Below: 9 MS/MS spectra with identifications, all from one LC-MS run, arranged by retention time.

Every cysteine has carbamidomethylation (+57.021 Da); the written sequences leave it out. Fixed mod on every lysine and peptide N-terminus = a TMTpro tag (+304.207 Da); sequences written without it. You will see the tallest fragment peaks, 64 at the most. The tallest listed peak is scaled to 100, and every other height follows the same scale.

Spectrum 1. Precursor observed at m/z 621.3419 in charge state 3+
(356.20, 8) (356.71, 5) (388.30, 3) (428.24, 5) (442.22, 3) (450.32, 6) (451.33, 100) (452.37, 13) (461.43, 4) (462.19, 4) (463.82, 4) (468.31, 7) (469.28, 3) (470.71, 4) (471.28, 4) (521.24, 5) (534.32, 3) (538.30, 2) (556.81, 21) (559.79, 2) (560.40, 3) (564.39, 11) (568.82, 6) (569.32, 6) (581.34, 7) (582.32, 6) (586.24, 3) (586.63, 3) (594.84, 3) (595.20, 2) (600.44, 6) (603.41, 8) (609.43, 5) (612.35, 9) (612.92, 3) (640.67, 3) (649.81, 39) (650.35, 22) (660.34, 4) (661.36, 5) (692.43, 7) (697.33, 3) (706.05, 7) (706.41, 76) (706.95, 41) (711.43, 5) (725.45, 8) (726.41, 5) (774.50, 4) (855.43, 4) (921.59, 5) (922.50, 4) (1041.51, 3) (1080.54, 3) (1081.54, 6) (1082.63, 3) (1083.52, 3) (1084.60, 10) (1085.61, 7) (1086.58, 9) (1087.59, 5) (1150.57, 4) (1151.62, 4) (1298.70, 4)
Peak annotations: 451.33: y1+ | 564.39: y2+ | 468.31: b1+ | 855.43: b6+ | 1041.51: b8+ | 556.81: b9++ | 1298.70: b11+ | 649.81: b11++ | 706.41: b12++ | 603.41: y3-H2O+ | 612.35: b10-H2O++ | 1084.60: a9+ | 452.37: y1+ isotope | 469.28: b1+ isotope
Sequence: YGGSSVADAEGIK (99%)
Matched intensity: 53%
Bonds covered: 6 of 12
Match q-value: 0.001
Observed mass: 1861.004 Da
Order taken from the database: G2-V6, A7-D8, E10-G11

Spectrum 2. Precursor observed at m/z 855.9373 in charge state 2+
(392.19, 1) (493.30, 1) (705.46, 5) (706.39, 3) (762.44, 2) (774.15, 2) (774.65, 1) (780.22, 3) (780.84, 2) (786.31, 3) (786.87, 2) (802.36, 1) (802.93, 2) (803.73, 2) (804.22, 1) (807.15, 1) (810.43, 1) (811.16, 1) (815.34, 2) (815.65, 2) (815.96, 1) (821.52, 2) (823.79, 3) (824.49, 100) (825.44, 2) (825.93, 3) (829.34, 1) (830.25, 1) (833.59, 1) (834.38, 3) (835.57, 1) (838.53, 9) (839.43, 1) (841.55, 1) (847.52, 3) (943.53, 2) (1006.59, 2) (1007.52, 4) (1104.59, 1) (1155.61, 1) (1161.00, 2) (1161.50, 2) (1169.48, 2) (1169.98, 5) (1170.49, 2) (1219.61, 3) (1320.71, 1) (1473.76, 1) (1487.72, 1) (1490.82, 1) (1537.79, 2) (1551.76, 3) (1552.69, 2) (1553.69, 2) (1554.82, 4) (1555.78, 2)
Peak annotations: 1006.59: y9+ | 705.46: b4+
Sequence: STPDLTALGM[+15.9949]NDR (90%)
Matched intensity: 3%
Bonds covered: 1 of 12
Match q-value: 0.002
Observed mass: 1709.860 Da
Order taken from the database: S1-D4, L5-R13

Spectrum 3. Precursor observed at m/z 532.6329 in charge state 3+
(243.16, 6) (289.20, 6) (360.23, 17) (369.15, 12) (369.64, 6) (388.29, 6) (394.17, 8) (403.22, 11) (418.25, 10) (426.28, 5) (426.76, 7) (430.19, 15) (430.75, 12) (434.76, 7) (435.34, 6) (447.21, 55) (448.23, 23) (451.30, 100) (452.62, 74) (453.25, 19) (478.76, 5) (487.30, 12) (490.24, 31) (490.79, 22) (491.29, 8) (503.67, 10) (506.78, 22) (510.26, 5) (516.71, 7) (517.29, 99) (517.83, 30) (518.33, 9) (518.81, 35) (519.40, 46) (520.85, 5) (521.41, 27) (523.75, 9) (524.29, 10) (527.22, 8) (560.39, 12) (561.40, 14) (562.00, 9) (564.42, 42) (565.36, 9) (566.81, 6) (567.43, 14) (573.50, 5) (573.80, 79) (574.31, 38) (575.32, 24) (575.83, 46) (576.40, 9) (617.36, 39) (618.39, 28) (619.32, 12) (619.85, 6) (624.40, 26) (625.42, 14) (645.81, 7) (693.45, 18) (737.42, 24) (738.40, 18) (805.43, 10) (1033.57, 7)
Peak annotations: 289.20: y2+ | 360.23: y3+ | 447.21: y4+ | 560.39: y5+ | 617.36: y6+ | 624.40: b3+ | 737.42: b4+ | 426.28: b5++ | 490.24: b6++ | 518.81: b7++ | 575.83: b8++ | 430.19: y4-NH3+ or y8++ | 448.23: y4+ isotope
Sequence: YGVLNQGISANR (90%)
Matched intensity: 25%
Bonds covered: 8 of 11
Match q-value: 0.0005
Observed mass: 1594.877 Da
Order taken from the database: Y1-V3, N11-R12

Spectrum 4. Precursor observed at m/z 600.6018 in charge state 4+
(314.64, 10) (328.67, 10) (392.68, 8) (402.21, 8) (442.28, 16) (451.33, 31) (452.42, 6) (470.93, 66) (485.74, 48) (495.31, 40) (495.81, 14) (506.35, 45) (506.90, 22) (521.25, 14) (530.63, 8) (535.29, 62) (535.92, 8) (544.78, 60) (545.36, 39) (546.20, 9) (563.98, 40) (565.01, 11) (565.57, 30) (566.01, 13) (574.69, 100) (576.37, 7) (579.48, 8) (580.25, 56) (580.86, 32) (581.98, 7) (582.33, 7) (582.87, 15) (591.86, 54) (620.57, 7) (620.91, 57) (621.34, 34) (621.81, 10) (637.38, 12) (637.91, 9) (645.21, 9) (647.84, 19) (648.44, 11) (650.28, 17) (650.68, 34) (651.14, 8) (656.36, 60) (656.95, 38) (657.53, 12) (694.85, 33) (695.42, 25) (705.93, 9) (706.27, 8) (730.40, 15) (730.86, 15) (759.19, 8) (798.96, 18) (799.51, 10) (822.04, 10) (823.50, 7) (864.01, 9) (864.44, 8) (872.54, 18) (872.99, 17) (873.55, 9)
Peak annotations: 451.33: y1+ | 563.98: y5++ | 705.93: y8++ | 798.96: y10++ | 872.54: y11++ | 582.33: y11+++ | 442.28: b1+ | 328.67: b3++ | 402.21: b4++ | 495.31: b6++ | 544.78: b7++ | 580.25: b8++ | 637.38: b9++ | 694.85: b10++ | 730.40: b11++ | 759.19: b12++ | 650.68: b13+++ | 535.92: b7-H2O++ | 470.93: y3++ or y8+++ | 656.36: b3+ or y7++ | 452.42: y1+ isotope
Sequence: HTIFGEVANDAGKK (99%)
Matched intensity: 38%
Bonds covered: 11 of 13
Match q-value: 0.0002
Observed mass: 2398.378 Da
Order taken from the database: T2-I3, G5-E6

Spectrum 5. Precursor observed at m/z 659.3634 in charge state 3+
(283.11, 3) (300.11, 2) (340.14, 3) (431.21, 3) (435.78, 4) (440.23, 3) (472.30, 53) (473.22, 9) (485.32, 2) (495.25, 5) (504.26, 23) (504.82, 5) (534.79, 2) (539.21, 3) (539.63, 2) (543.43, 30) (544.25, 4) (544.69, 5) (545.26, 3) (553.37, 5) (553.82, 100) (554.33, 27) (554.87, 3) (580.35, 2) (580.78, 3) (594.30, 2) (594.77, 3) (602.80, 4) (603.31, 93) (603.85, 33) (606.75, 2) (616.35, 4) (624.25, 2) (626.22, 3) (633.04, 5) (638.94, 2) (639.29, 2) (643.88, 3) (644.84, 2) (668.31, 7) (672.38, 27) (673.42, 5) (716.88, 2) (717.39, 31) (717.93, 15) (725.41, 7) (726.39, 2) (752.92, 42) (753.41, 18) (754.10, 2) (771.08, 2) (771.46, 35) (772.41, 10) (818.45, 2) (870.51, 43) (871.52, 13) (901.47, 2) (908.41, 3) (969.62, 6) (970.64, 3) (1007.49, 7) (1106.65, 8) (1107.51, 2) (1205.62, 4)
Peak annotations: 472.30: y4+ | 543.43: y5+ | 672.38: y6+ | 771.46: y7+ | 870.51: y8+ | 435.78: y8++ | 969.62: y9+ | 539.21: b2+ | 668.31: b3+ | 725.41: b4+ | 1007.49: b7+ | 504.26: b7++ | 1106.65: b8+ | 553.82: b8++ | 1205.62: b9+ | 603.31: b9++ | 717.39: b11++ | 752.92: b12++ | 901.47: b15++ | 594.30: b9-H2O++ | 643.88: b10-H2O++ | 473.22: y4+ isotope | 544.25: y5+ isotope | 673.42: y6+ isotope | 726.39: b4+ isotope | 772.41: y7+ isotope | 871.52: y8+ isotope | 970.64: y9+ isotope | 1107.51: b8+ isotope
Sequence: AYEGPGQVVVEAPLSR (99%)
Matched intensity: 76%
Bonds covered: 10 of 15
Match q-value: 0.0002
Observed mass: 1975.068 Da
Order taken from the database: A1-Y2, P5-Q7, P13-S15

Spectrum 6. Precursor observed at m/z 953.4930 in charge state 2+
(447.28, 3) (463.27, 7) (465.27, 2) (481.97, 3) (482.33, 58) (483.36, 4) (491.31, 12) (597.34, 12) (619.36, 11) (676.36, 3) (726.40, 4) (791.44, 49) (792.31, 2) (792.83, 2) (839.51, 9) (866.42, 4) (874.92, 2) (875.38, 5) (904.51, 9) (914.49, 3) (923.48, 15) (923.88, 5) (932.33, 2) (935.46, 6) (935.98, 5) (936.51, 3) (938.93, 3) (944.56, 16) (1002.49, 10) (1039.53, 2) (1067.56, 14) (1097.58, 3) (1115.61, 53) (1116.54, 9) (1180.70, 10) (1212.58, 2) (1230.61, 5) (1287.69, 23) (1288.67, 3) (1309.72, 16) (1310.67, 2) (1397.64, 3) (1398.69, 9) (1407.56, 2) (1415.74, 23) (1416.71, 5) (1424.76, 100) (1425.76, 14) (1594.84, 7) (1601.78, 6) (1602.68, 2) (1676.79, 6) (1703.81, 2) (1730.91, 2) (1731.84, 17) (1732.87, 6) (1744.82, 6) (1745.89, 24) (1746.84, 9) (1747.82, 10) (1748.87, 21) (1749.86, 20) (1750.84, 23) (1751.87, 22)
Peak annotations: 482.33: y4+ | 597.34: y5+ | 726.40: y6+ | 839.51: y7+ | 1002.49: y8+ | 1115.61: y9+ | 1230.61: y10+ | 1287.69: y11+ | 1415.74: y12+ | 491.31: b1+ | 619.36: b2+ | 676.36: b3+ | 791.44: b4+ | 904.51: b5+ | 1067.56: b6+ | 1180.70: b7+ | 1309.72: b8+ | 1424.76: b9+ | 1594.84: b11+ | 1731.84: b12+ | 866.42: b12++ | 465.27: y4-NH3+ | 1097.58: y9-H2O+ | 1212.58: y10-H2O+ | 1397.64: y12-H2O+ | 1398.69: y12-NH3+ | 463.27: a1+ | 1039.53: a6+ | 1703.81: a12+ | 944.56: precursor-H2O++ | 483.36: y4+ isotope | 792.31: b4+ isotope | 1116.54: y9+ isotope | 1288.67: y11+ isotope | 1310.67: b8+ isotope | 1416.71: y12+ isotope | 1425.76: b9+ isotope | 1732.87: b12+ isotope
Sequence: WQGDLYLEDGLHR (99%)
Matched intensity: 72%
Bonds covered: 11 of 12
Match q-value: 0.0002
Observed mass: 1904.971 Da
Order taken from the database: G10-L11

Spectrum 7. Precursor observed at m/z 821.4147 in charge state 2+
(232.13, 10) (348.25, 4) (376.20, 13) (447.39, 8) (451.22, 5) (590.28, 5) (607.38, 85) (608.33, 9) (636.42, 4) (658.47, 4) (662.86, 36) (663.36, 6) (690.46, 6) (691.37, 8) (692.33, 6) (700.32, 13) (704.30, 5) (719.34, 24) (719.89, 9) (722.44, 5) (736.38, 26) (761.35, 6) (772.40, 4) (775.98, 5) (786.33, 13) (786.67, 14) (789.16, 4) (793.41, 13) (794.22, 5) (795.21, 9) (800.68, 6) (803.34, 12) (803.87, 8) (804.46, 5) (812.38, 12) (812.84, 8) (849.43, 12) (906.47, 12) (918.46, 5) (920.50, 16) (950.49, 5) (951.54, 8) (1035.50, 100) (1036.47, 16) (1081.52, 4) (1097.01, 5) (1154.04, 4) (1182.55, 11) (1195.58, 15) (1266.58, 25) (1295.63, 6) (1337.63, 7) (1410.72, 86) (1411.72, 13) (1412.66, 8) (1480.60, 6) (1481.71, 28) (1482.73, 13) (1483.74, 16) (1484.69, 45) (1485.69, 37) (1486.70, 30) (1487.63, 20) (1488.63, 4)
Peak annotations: 232.13: y2+ | 722.44: y6+ | 793.41: y7+ | 906.47: y8+ | 1035.50: y9+ | 1195.58: y10+ | 1266.58: y11+ | 376.20: b1+ | 447.39: b2+ | 736.38: b4+ | 849.43: b5+ | 920.50: b6+ | 1182.55: b8+ | 1295.63: b9+ | 1410.72: b10+ | 704.30: y6-H2O+ | 719.34: b4-NH3+ | 348.25: a1+ | 607.38: y5+ or b3+ | 812.38: precursor-H2O++ | 794.22: y7+ isotope | 1036.47: y9+ isotope | 1411.72: b10+ isotope
Sequence: AACEIADFLDGR (99%)
Matched intensity: 54%
Bonds covered: 9 of 11
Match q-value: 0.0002
Observed mass: 1640.815 Da
Order taken from the database: D7-F8, G11-R12

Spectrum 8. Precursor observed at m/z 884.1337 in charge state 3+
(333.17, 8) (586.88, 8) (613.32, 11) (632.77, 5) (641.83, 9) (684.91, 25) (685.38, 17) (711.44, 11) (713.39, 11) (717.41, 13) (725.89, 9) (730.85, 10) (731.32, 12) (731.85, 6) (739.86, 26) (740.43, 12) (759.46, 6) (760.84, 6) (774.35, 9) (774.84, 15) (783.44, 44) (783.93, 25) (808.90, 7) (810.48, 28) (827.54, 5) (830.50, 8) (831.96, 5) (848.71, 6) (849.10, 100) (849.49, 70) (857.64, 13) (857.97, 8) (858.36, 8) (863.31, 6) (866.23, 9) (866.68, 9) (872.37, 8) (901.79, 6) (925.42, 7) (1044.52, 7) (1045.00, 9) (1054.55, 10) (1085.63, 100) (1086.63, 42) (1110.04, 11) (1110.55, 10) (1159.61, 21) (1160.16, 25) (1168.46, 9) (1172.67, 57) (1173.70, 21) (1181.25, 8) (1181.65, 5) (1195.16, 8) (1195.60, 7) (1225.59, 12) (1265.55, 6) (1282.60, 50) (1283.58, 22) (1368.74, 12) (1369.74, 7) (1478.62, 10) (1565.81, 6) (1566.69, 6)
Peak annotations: 333.17: y3+ | 717.41: y7+ | 830.50: y8+ | 1085.63: y11+ | 1172.67: y12+ | 586.88: y12++ | 1368.74: y14+ | 684.91: y14++ | 713.39: y15++ | 863.31: y18++ | 711.44: b3+ | 810.48: b4+ | 925.42: b5+ | 1054.55: b6+ | 1168.46: b7+ | 1225.59: b8+ | 613.32: b8++ | 1282.60: b9+ | 641.83: b9++ | 1478.62: b11+ | 739.86: b11++ | 1565.81: b12+ | 783.44: b12++ | 831.96: b13++ | 1110.04: b19++ | 1159.61: b20++ | 1195.16: b21++ | 1265.55: b9-NH3+ | 730.85: b11-H2O++ | 774.35: b12-H2O++ | 866.68: b14-H2O++ | 1044.52: b18-H2O++ | 1086.63: y11+ isotope | 1173.70: y12+ isotope | 1283.58: b9+ isotope | 1369.74: y14+ isotope | 1566.69: b12+ isotope
Sequence: CFVVDENGGPVSPSAITALVASR (99%)
Matched intensity: 61%
Bonds covered: 15 of 22
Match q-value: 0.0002
Observed mass: 2649.379 Da
Order taken from the database: C1-V3, P10-V11, S14-A15, T17-L19, S22-R23

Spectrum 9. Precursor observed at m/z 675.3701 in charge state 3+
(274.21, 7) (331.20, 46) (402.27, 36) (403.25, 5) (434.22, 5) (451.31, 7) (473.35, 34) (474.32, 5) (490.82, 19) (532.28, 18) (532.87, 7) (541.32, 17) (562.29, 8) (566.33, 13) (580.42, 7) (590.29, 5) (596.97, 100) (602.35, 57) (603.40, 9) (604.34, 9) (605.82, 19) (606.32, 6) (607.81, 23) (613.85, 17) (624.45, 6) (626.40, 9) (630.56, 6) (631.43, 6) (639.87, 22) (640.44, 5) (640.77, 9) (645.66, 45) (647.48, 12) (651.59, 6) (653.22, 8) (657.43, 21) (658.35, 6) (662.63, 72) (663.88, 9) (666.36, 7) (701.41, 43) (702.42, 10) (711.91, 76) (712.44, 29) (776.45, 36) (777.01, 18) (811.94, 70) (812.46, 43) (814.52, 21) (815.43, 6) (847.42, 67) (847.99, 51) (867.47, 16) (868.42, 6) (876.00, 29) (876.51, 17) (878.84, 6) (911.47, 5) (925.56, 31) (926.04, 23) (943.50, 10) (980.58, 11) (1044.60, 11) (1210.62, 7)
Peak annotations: 274.21: y2+ | 331.20: y3+ | 402.27: y4+ | 473.35: y5+ | 602.35: y6+ | 701.41: y7+ | 814.52: y8+ | 943.50: y9+ | 1044.60: y10+ | 624.45: b3+ | 867.47: b5+ | 980.58: b6+ | 490.82: b6++ | 541.32: b7++ | 1210.62: b8+ | 605.82: b8++ | 662.63: b9++ | 711.91: b10++ | 776.45: b11++ | 811.94: b12++ | 847.42: b13++ | 876.00: b14++ | 925.56: b15++ | 596.97: b8-H2O++ | 403.25: y4+ isotope | 474.32: y5+ isotope | 603.40: y6+ isotope | 702.42: y7+ isotope | 815.43: y8+ isotope | 868.42: b5+ isotope
Sequence: FTADQLTELVEAAGVR (99%)
Matched intensity: 65%
Bonds covered: 12 of 15
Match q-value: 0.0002
Observed mass: 2023.088 Da
Order taken from the database: F1-A3, D4-Q5

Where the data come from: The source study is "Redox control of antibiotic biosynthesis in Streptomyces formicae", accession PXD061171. This one is from Streptomyces formicae. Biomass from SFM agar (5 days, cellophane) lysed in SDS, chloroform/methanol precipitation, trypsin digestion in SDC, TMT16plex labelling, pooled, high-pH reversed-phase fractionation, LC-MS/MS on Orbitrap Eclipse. The sample: material: whole-cell biomass; medium: SFM agar; time: 5 days growth. Digest: trypsin. Instrument and fragmentation method: Orbitrap Eclipse, CID. Fragment masses are of low resolution, good to about 0.5 m/z.